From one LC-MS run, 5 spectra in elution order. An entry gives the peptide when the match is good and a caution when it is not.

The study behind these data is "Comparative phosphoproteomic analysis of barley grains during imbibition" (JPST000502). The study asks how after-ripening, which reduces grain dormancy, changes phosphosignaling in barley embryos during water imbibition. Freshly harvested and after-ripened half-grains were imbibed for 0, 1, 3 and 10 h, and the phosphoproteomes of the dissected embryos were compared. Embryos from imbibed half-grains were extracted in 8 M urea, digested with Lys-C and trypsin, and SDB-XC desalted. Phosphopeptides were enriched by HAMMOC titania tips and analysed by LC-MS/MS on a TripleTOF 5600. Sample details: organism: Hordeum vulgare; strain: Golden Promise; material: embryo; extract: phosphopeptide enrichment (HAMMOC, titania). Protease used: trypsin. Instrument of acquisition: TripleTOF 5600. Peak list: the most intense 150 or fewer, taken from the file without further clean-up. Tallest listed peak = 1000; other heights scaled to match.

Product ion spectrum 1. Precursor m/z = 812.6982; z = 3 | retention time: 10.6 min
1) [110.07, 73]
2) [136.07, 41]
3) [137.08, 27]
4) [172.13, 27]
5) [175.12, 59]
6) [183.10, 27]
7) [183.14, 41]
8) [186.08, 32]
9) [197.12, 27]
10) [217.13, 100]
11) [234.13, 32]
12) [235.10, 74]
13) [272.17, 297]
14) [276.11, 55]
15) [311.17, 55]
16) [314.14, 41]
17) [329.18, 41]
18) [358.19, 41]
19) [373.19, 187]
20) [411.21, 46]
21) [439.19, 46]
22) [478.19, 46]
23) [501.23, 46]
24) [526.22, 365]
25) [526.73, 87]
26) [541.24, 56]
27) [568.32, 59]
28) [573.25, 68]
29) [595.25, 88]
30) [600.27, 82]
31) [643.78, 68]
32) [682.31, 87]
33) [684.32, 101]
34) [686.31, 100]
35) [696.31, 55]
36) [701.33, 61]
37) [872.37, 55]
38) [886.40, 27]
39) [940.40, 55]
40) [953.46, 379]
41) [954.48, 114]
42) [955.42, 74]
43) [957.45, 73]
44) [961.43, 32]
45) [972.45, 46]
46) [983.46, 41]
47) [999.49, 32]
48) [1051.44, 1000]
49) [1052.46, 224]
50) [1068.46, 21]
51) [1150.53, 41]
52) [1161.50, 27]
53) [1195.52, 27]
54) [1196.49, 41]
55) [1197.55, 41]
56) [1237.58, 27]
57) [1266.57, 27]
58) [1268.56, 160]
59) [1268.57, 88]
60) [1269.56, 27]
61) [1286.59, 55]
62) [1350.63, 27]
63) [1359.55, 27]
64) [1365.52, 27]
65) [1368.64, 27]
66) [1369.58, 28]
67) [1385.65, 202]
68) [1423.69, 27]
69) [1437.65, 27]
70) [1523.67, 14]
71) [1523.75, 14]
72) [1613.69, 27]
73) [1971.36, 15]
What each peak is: 175.12 (y1), 272.17 (y2), 373.19 (int(PFQ)), 526.22 (y9(2+)), 568.32 (y6-H3PO4), 595.25 (y5), 701.33 (b6), 886.40 (b8), 940.40 (b9-NH3), 953.46 (y9-H3PO4), 957.45 (b9), 1051.44 (y9), 1150.53 (y10), 1268.56 (b12-H2O), 1269.56 (b12-H2O isotope), 1286.59 (b12), 1368.64 (b13-NH3), 1385.65 (b13)
Rank 1: EAPFQQGQANQSVPC[Carbamidomethyl]QAAAT[Phospho]PR (90%)

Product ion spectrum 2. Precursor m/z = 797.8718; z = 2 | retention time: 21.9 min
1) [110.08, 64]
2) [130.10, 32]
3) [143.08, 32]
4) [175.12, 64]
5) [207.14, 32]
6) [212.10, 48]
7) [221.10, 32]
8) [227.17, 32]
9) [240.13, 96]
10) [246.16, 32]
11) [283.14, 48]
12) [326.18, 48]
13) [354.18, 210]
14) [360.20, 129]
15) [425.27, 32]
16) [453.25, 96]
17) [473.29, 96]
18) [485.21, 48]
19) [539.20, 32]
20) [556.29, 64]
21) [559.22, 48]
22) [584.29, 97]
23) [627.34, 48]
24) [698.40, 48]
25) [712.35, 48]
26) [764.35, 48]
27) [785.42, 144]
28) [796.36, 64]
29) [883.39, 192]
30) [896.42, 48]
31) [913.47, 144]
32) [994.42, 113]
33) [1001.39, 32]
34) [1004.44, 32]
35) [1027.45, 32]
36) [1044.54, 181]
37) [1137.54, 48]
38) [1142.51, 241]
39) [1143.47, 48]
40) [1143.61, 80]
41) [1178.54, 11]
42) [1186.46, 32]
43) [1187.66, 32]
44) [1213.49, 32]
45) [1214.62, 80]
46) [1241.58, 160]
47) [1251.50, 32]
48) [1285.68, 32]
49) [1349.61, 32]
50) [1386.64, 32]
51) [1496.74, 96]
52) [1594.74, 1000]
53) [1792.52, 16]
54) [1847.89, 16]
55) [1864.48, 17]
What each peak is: 143.08 (int(AA)), 175.12 (y1), 212.10 (b3), 246.16 (y2), 283.14 (b4), 326.18 (a5), 354.18 (b5), 360.20 (y3), 453.25 (b6), 473.29 (y4), 584.29 (b7), 698.40 (y7-H3PO4), 712.35 (b8), 785.42 (y8-H3PO4), 883.39 (y8), 913.47 (y9-H3PO4), 994.42 (y9-NH3), 1044.54 (y10-H3PO4), 1142.51 (y10), 1143.61 (y11-H3PO4), 1214.62 (y12-H3PO4), 1241.58 (y11), 1285.68 (y13-H3PO4), 1349.61 (b14), 1594.74 (parent)
Rank 1: GGPAAVMQSAAT[Phospho]LNAR (85%); alternatively GGPAAVMQS[Phospho]AATLNAR (10%)
The doubt is over which residue is modified.

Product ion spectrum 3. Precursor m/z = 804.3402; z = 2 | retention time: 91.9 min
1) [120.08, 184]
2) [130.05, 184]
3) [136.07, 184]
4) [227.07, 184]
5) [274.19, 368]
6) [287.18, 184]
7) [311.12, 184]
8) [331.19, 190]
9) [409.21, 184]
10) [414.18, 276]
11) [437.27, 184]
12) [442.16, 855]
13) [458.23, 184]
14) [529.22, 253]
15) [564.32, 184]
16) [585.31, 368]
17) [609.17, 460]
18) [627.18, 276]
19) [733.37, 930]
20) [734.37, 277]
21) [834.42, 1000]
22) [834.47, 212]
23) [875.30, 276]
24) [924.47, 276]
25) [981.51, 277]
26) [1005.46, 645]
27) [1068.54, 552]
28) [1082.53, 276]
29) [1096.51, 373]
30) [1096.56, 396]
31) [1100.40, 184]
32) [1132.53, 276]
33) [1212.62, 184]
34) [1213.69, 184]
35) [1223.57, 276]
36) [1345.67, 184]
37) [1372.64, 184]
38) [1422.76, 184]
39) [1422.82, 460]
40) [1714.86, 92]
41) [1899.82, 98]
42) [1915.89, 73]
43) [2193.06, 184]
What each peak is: 120.08 (Imm-F), 274.19 (y2), 409.21 (y8-NH3(2+)), 442.16 (b4-H3PO4), 609.17 (b5-H2O), 627.18 (b5), 733.37 (y7), 834.42 (y8), 875.30 (b7), 981.51 (y9), 1068.54 (y10), 1100.40 (b10-H2O)
Rank 1: [Gln->pyro-Glu]-QNS[Phospho]FSFTGSVSEVR (90%)

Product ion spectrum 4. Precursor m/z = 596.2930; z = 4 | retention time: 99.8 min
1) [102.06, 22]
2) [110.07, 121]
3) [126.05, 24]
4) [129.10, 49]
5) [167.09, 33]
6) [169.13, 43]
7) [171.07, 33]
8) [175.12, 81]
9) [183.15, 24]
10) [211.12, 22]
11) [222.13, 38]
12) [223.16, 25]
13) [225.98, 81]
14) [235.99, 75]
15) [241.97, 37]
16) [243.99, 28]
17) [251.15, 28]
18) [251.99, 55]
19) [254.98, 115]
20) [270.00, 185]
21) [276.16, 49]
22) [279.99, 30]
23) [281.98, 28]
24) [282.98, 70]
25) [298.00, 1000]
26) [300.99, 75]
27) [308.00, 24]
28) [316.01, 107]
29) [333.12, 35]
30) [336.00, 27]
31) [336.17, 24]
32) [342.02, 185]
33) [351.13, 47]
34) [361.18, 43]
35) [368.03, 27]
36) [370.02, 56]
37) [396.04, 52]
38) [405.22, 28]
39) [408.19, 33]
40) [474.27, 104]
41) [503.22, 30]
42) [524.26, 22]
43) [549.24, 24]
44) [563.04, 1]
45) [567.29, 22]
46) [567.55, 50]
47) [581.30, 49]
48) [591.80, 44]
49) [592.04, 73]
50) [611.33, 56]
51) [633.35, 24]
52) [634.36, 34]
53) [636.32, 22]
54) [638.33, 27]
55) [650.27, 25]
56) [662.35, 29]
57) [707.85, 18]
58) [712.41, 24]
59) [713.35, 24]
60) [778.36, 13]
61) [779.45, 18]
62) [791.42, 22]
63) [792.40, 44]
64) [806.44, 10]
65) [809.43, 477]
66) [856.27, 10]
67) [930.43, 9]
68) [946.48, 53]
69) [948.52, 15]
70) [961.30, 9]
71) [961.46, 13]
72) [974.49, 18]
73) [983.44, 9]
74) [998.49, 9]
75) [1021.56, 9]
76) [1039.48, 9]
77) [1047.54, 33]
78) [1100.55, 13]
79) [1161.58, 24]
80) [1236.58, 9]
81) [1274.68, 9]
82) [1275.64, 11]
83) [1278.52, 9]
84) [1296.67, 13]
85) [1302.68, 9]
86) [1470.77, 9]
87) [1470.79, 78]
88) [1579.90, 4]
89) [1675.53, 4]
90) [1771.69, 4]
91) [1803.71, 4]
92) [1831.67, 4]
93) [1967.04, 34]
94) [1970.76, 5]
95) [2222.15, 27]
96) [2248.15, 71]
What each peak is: 110.07 (Imm-H), 175.12 (y1), 361.18 (y3), 405.22 (y7(2+)), 474.27 (y4), 524.26 (y9(2+)), 581.30 (y10(2+)), 591.80 (parent-H2O(4+)), 592.04 (parent-NH3(4+)), 611.33 (y5), 633.35 (y17(3+)), 778.36 (b14-H2O(2+)), 791.42 (y7-H2O), 792.40 (y7-NH3), 809.43 (y7), 946.48 (y8), 1047.54 (y9), 1161.58 (y10), 1274.68 (y11), 1470.79 (y13), 1967.04 (y18-H3PO4)
Rank 1: ESTS[Phospho]PTTKPVLNTHPTHLADR (65%); alternatively ES[Phospho]TSPTTKPVLNTHPTHLADR (10%); alternatively EST[Phospho]SPTTKPVLNTHPTHLADR (10%); alternatively ESTSPT[Phospho]TKPVLNTHPTHLADR (10%)
The doubt is over which residue is modified.

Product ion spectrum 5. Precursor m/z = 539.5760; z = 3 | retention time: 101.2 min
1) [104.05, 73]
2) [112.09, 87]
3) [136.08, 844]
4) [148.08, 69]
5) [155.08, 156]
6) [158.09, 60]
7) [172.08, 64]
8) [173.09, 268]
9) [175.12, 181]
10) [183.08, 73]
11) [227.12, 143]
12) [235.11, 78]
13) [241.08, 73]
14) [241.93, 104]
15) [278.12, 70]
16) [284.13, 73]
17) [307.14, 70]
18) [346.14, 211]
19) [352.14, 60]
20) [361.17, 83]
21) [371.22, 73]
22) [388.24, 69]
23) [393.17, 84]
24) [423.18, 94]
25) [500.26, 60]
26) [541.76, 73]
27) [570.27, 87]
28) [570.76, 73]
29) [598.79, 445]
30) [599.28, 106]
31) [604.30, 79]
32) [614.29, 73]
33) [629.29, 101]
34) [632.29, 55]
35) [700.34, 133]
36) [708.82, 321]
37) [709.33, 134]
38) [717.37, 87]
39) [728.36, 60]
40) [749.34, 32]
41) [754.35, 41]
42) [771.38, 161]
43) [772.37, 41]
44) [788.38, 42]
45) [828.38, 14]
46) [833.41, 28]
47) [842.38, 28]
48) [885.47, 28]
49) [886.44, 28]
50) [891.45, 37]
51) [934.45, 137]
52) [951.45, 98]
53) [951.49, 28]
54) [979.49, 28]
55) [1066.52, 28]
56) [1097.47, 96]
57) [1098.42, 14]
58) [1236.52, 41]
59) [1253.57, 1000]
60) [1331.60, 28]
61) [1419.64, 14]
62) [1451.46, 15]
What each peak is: 104.05 (Imm-M), 136.08 (Imm-Y), 158.09 (y1-NH3), 173.09 (a2), 175.12 (y1), 346.14 (b3-H2O), 352.14 (int(GMY)), 371.22 (y3-NH3), 388.24 (y3), 500.26 (y4-NH3), 541.76 (y9(2+)), 570.27 (y10(2+)), 598.79 (y11(2+)), 629.29 (y5-NH3), 700.34 (y6-NH3), 708.82 (y13(2+)), 717.37 (y6), 771.38 (y7-NH3), 934.45 (y8-NH3), 951.45 (y8), 1236.52 (y12-NH3), 1253.57 (y12)
Rank 1: EAYGGGMYAAEEGRR (99%)